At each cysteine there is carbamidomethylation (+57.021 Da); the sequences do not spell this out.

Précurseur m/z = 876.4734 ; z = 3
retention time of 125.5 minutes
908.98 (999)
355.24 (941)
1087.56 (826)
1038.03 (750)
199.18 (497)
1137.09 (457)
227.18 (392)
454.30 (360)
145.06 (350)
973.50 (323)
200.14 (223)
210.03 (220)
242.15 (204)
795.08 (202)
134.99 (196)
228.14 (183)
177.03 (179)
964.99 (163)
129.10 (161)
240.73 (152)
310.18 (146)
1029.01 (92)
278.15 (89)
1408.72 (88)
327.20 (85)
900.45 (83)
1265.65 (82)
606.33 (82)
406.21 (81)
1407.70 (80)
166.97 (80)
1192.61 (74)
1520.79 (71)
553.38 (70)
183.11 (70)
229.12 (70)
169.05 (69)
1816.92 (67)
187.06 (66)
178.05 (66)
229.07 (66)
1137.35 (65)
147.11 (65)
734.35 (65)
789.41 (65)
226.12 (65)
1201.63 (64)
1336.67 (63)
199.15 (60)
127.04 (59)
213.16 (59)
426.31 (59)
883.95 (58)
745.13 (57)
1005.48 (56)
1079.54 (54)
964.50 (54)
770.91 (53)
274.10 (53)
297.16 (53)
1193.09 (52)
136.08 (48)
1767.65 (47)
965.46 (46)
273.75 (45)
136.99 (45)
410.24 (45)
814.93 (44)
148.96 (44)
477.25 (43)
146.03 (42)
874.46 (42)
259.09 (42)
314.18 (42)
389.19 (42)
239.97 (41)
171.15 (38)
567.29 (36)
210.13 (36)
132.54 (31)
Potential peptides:
1. LLQVVEEPQALAAFLRDEQAQMK	very high
Bonds covered: 16 of 22 | Organism: Homo sapiens | Precursor neutral mass: 2626.398 Da | Residues whose order the peaks leave open: P8-A10, F14-L15, R16-D17, E18-Q19
Peaks accounted for:
129.10,y1-18
147.11,y1
171.15,internal-VV-28
199.15,internal-VV
199.18,a2
200.14,internal-QV-28
226.12,internal-PQ
227.18,b2
228.14,internal-QV
229.12,internal-VE
242.15,internal-LQ
259.09,internal-EE
278.15,y2
297.16,internal-PQA
327.20,internal-QVV
355.24,b3
389.19,y3-17
406.21,y3
410.24,internal-PQAL
454.30,b4
477.25,y4
553.38,b5
734.35,y6
900.45,y16-17^2
908.98,y16^2
964.50,y17-18^2
964.99,y17-17^2
973.50,y17^2
1005.48,y8
1029.01,y18-18^2
1038.03,y18^2
1087.56,y19^2
1137.09,y20^2
1192.61,y21-17^2
1265.65,y10
1336.67,y11
1407.70,y12
1520.79,y13

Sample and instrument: Sampled organism(s): Homo sapiens. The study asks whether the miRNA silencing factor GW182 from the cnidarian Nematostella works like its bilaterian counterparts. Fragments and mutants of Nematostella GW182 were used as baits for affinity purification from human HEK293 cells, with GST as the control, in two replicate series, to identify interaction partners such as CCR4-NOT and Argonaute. The digest was prepared with trypsin. The fragmentation method was HCD.